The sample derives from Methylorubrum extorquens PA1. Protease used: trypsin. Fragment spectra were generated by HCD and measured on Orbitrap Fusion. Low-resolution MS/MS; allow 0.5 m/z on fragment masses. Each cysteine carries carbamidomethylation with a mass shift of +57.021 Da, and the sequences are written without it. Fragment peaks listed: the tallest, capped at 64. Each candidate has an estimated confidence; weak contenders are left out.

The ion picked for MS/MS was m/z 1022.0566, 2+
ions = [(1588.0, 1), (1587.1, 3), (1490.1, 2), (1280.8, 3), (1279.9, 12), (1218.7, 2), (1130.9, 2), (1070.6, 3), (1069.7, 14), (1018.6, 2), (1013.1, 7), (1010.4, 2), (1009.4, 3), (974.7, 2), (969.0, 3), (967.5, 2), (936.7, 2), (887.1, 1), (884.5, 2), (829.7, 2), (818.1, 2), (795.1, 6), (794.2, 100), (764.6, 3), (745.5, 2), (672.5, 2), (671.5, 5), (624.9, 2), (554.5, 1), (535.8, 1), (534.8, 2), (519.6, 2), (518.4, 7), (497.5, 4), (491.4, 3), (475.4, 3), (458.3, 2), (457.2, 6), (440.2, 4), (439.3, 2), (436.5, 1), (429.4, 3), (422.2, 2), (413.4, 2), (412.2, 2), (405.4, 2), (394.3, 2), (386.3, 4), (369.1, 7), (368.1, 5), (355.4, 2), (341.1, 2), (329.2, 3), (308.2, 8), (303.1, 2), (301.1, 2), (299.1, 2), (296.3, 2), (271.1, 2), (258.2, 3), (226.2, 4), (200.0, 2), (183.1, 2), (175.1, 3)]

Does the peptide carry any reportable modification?
None to report.

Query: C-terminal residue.
That is arginine (R).

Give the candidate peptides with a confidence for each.
  QAADAPPLPLPGPFPVATQR (high)

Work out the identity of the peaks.
175.1 [y1] | 271.1 [b3] | 368.1 [b4-18] | 369.1 [b4-17] | 429.4 [a5] | 440.2 [b5-17] | 475.4 [y4] | 671.5 [y6] | 672.5 [y6+i] | 745.5 [y14(2+)] | 764.6 [b8] | 794.2 [y15(2+)] | 829.7 [y16(2+)] | 1013.1 [prec-18(2+)] | 1069.7 [y10] | 1070.6 [y10+i] | 1279.9 [y12] | 1280.8 [y12+i] | 1490.1 [y14] | 1587.1 [y15] | 1588.0 [y15+i]